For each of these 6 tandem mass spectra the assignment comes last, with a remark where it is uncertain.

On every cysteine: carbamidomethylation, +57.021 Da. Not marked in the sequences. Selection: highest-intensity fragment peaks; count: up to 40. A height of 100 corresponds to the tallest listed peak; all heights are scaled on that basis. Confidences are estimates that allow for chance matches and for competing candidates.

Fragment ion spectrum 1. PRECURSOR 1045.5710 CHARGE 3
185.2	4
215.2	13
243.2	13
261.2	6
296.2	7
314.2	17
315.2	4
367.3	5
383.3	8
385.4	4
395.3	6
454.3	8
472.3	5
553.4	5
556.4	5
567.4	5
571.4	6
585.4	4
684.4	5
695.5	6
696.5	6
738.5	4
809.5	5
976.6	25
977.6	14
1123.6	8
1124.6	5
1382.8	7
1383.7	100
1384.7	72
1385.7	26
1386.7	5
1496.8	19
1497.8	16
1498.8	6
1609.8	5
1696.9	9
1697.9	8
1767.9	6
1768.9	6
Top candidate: no peptide assigned
Precursor neutral mass: 3133.691 Da

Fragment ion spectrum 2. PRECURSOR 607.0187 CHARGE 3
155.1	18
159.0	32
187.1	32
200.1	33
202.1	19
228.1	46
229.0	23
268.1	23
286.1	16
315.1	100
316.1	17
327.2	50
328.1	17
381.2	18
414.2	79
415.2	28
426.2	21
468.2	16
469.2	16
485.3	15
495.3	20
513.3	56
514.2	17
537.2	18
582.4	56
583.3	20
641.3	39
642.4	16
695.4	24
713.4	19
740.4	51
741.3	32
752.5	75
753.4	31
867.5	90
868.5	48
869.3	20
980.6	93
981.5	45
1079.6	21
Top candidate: DAQVVQVVLDGLSNILK[+8.0142] (prob. 99%)
Theoretical neutral mass: 1818.0342 Da; Precursor mass error: +0.0 ppm; Precursor neutral mass: 1818.034 Da; Order not fixed by the main ion series: D1-A2
Annotation: 315.1 [b3], 980.6 [y9], 867.5 [y8], 414.2 [b4], 752.5 [y7], 513.3 [b5], 582.4 [y5], 740.4 [b7], 868.5 [y8 M+1], 981.5 [y9 M+1], 641.3 [b6], 187.1 [b2], 159.0 [a2], 753.4 [y7 M+1], 415.2 [b4 M+1], 695.4 [y6], 268.1 [y2], 1079.6 [y10], 495.3 [y4], 583.3 [y5 M+1], 381.2 [y3], 155.1 [y1], 514.2 [b5 M+1], 642.4 [b6 M+1], 485.3 [a5]

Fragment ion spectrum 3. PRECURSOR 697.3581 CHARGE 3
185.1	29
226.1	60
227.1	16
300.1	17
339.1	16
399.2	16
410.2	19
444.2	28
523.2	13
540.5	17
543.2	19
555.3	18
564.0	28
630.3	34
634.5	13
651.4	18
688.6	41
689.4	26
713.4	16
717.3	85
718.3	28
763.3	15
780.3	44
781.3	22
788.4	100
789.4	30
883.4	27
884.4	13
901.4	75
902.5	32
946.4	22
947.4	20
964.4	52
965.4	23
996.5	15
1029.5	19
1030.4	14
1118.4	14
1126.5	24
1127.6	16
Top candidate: K[+8.0142]ANNSQEPSPQLASSVASTR[+10.0083] (prob. 99%)
Theoretical neutral mass: 2089.0519 Da; Precursor mass error: +0.3 ppm; Precursor neutral mass: 2089.052 Da; Order not fixed by the main ion series: K1-S5, P8-S9, A17-T19
Annotation: 788.4 [y8], 717.3 [y7], 901.4 [y9], 964.4 [b9], 780.3 [b7], 630.3 [y6], 902.5 [y9 M+1], 789.4 [y8 M+1], 185.1 [y1], 444.2 [y4], 564.0 [y11(2+)], 718.3 [y7 M+1], 883.4 [y9-H2O], 1126.5 [y11], 965.4 [b9 M+1], 781.3 [b7 M+1], 946.4 [b9-H2O], 1029.5 [y10], 543.2 [y5], 651.4 [b6], 1127.6 [y11 M+1], 763.3 [b7-NH3], 1030.4 [y10 M+1], 523.2 [b5]

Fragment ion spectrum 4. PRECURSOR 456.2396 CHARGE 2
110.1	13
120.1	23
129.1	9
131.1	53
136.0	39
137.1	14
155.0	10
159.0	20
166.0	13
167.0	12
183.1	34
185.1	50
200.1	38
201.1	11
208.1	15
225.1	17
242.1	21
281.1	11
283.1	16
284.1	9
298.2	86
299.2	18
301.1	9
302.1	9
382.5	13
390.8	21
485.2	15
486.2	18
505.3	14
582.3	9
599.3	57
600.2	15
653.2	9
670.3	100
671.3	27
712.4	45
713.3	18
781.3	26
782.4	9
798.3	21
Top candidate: LQANWNR[+10.0083] (prob. 99%)
Theoretical neutral mass: 910.4649 Da; Precursor mass error: -0.2 ppm; Precursor neutral mass: 910.465 Da; Order not fixed by the main ion series: none
Annotation: 670.3 [y5], 599.3 [y4], 185.1 [y1], 671.3 [y5 M+1], 781.3 [y6-NH3], 242.1 [b2], 798.3 [y6], 159.0 [imm(W)], 299.2 [y2], 225.1 [b2-NH3], 485.2 [y3], 600.2 [y4 M+1], 281.1 [y2-H2O], 782.4 [y6-NH3 M+1], 653.2 [y5-NH3], 582.3 [y4-NH3]

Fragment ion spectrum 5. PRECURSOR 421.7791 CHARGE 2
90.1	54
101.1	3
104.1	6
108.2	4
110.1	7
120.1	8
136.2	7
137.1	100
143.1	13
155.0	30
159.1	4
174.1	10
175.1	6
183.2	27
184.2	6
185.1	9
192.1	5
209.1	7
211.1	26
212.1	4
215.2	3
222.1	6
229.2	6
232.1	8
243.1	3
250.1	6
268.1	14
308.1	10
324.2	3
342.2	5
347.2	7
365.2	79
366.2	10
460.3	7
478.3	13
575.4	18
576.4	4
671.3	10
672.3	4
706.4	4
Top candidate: K[+8.0142]MPLPLK[+8.0142] (prob. 99%)
Theoretical neutral mass: 841.5430 Da; Precursor mass error: +0.7 ppm; Precursor neutral mass: 841.544 Da; Order not fixed by the main ion series: P3-L6
Annotation: 137.1 [y1-H2O], 365.2 [y3 or b3], 155.0 [y1], 575.4 [y5], 268.1 [b2 or y2], 478.3 [b4 or y4], 671.3 [b6-NH3], 104.1 [imm(M)], 706.4 [y6], 576.4 [y5 M+1], 672.3 [b6-NH3 M+1]

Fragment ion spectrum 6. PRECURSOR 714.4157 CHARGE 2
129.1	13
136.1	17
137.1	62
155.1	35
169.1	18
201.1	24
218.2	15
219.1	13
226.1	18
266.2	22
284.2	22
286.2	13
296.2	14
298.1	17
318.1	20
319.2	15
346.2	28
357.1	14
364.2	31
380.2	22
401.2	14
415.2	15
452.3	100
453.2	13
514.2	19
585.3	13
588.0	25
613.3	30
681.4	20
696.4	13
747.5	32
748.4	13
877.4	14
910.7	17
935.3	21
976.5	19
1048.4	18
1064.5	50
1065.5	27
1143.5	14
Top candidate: K[+8.0142]VQPGYPVVPAEK[+8.0142] (prob. 99%)
Theoretical neutral mass: 1426.8155 Da; Precursor mass error: +0.9 ppm; Precursor neutral mass: 1426.817 Da; Order not fixed by the main ion series: K1-Q3, P4-Y6, P7-V8, P10-A11
Annotation: 452.3 [y4], 137.1 [y1-H2O], 1064.5 [y10], 155.1 [y1], 747.5 [y7], 364.2 [b3], 346.2 [b3-H2O], 1065.5 [y10 M+1], 266.2 [y2-H2O], 284.2 [y2], 681.4 [b6], 976.5 [b9], 136.1 [imm(Y)], 218.2 [b2-H2O], 877.4 [b8], 748.4 [y7 M+1], 453.2 [y4 M+1]

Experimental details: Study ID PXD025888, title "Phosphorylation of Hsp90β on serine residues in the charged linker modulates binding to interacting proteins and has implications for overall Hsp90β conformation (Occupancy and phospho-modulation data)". Sample: Homo sapiens. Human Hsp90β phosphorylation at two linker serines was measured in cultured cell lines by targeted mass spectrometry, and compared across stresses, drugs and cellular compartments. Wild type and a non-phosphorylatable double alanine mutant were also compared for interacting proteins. MS/MS acquired on Orbitrap Fusion. Fragment tolerance: 0.5 m/z.